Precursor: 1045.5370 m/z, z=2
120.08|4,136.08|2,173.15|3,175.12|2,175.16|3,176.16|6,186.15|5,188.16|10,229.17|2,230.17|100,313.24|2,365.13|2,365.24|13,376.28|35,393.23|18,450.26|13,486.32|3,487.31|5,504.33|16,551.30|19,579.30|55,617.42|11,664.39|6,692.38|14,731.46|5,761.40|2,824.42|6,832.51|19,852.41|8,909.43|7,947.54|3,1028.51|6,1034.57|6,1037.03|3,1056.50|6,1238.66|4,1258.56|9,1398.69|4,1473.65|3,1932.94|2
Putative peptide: (tmt)-YGEIC(cam)GFSDTNLQK(tmt) (secure, 99%)
Modifications: a TMT 6/10/11-plex tag on the N-terminus, carbamidomethylation on C5 and a TMT 6/10/11-plex tag on K14
Chemical formula: C86[13C]8H146N20[15N]2O29S
Backbone bonds with an ion: 13 of 13
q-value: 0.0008
Organism: Mus musculus
Observed mass: 2089.059 Da
Order not fixed by the main ion series: none
Matched peaks:
y1	376.28
y2	504.33
y3	617.42
y4	731.46
y5	832.51
y6	947.54
y7	1034.57
y9	1238.66
y10	1398.69
b1	393.23
b2	450.26
b3	579.30
b4	692.38
b5	852.41
b6	909.43
b7	1056.50
b9	1258.56
b11	1473.65
y2-18	486.32
y2-17	487.31
a1	365.24
a3	551.30
a4	664.39
a5	824.42
a7	1028.51
p-17^2	1037.03
int(C(cam)GF)	365.13
imm(F)	120.08
imm(Y)	136.08
tag ion	230.17

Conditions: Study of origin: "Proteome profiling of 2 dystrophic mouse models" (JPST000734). The sample was prepared from Mus musculus. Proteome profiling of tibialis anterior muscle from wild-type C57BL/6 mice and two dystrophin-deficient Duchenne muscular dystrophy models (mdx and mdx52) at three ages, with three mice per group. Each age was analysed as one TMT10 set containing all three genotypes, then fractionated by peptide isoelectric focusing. Experimental condition: strain: C57BL/6 background; material: tibialis anterior muscle; health: mixed: healthy and Duchenne muscular dystrophy models; time: 16 weeks of age; multiplexed genotypes: wild type, mdx, mdx52 (3 mice each); fraction: IEF fraction 36. Digestion enzyme: trypsin. Instrument used: Q Exactive. Fragmentation used: HCD.